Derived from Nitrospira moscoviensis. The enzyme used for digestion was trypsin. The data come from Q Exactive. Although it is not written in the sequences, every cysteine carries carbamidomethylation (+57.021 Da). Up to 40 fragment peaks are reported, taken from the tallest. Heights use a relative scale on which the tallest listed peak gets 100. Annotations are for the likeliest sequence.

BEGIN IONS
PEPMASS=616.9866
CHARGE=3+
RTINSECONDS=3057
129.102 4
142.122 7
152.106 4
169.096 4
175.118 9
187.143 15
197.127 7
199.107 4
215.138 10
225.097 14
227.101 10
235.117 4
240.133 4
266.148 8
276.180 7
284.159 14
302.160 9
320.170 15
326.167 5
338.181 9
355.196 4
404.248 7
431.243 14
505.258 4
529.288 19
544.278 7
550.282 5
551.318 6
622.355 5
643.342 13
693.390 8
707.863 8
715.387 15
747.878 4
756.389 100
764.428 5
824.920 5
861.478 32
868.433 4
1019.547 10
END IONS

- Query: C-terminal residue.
  Arginine (R)

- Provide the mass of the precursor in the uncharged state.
  Subtract 1.00728 from the m/z and multiply the result by 3: 1847.938 Da.

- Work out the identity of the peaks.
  {"y(1) +R": 175.118, "y(4) +AQM": 505.258, "y(6) +PI": 715.387, "y(8)^2+ +WR": 529.288, "y(10)^2+ +VE": 643.342, "y(11)^2+ +E": 707.863, "y(12)^2+ +P": 756.389, "y(13)^2+ +H": 824.920, "y(13)^3+": 550.282, "y(14)^2+ +S": 868.433, "b(3) +ISH": 338.181, "y(12)-NH3^2+": 747.878, "b(3)-H2O": 320.170, "int(PE-CO)": 199.107, "int(SH)": 225.097, "int(PE)": 227.101, "int(HP)": 235.117, "int(PEV)": 326.167}

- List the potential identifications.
  1) ISHPEVEWRPIAQMR | 99%